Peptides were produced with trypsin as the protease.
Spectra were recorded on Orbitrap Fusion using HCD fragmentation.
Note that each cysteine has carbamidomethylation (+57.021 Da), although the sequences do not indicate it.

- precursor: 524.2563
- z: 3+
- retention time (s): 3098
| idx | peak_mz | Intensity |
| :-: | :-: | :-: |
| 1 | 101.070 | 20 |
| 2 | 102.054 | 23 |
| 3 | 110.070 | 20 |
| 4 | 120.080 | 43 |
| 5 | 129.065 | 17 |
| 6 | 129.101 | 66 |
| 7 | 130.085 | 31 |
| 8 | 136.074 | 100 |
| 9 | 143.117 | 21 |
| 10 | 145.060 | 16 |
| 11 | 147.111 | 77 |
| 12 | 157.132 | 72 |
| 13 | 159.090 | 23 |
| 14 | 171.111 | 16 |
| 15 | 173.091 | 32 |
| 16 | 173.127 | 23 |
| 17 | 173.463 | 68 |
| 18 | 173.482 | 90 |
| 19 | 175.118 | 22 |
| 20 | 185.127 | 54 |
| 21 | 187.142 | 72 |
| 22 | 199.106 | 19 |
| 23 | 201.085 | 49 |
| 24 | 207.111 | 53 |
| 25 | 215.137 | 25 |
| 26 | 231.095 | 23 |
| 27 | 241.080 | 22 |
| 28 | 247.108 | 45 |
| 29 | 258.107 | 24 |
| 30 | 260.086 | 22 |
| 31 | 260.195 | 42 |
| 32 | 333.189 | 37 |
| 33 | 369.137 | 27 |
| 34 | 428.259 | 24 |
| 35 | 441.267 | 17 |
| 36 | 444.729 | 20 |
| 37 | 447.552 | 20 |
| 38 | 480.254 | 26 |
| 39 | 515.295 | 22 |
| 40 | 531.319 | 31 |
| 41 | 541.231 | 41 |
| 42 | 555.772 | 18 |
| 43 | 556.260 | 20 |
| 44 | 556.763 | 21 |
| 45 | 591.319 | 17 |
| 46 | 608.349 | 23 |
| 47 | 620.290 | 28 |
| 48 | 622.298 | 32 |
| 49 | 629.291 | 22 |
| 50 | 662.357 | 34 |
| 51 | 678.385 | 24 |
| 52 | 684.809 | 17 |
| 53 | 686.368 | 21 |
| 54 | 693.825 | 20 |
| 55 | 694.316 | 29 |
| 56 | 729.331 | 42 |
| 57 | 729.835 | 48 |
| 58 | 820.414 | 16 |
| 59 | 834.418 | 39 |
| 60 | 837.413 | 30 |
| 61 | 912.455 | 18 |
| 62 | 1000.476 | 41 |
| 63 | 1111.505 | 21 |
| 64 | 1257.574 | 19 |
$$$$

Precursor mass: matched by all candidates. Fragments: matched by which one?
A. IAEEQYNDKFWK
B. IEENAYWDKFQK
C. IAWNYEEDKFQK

Answer: A (IAEEQYNDKFWK). b and y ions that find a matching peak: 10 for A, 3 for B and 5 for C.

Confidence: 99%
Annotation:
- 147.111: y(1)+
- 333.189: y(2)+
- 480.254: y(3)+
- 608.349: y(4)+
- 837.413: y(6)+
- 1000.476: y(7)+
- 1257.574: y(9)+
- 629.291: y(9)++
- 729.331: y(11)++
- 185.127: b(2)+
- 129.101: y(1)-H2O+
- 130.085: y(1)-NH3+
- 591.319: y(4)-NH3+
- 1111.505: y(8)-NH3+
- 555.772: y(8)-H2O++
- 556.260: y(8)-NH3++
- 620.290: y(9)-H2O++
- 684.809: y(10)-H2O++
- 157.132: a(2)+
- 101.070: imm Q
- 102.054: imm E
- 120.080: imm F
- 136.074: imm Y
- 159.090: imm W
- 556.763: y(8)-NH3++ isotope
- 729.835: y(11)++ isotope